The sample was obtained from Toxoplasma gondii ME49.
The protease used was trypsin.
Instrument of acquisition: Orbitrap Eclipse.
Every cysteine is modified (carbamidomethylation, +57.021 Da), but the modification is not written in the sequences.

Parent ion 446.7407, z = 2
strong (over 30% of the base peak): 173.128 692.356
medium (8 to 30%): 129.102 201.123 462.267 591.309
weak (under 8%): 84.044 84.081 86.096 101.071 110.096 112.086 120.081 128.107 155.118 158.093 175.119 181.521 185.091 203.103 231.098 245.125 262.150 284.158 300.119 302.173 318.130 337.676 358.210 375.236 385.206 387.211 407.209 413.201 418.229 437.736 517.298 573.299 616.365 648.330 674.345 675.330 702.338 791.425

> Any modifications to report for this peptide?
No, none to report.

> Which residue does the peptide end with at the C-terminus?
R (arginine).

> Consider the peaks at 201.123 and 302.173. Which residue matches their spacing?
Between the peaks lies a gap of 101.050, matching threonine (T), for which the residue mass is 101.048.

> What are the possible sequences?
TVTESLSR 99%

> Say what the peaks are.
175.119 (y1+), 262.150 (y2+), 375.236 (y3+), 462.267 (y4+), 591.309 (y5+), 692.356 (y6+), 791.425 (y7+), 201.123 (b2+), 302.173 (b3+), 158.093 (y1-NH3+), 245.125 (y2-NH3+), 358.210 (y3-NH3+), 573.299 (y5-H2O+), 674.345 (y6-H2O+), 675.330 (y6-NH3+), 337.676 (y6-H2O++), 387.211 (y7-H2O++), 284.158 (b3-H2O+), 413.201 (b4-H2O+), 173.128 (a2+), 437.736 (precursor-H2O++), 203.103 (internal-TE-CO), 231.098 (internal-TE), 300.119 (internal-TES-H2O), 318.130 (internal-TES), 84.044 (imm. E-H2O), 86.096 (imm. L/I), 112.086 (imm. R-NH3)

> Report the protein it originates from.
Alveolin domain containing intermediate filament IMC7 (IMC7, S8GJM7), residues 56 to 63.

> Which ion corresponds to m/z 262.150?
Ion: y2+. m/z: 262.150. Corresponds to the last 2 residues (SR), charge 1+.

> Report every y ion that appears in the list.
y1, y2, y3, y4, y5, y6 and y7.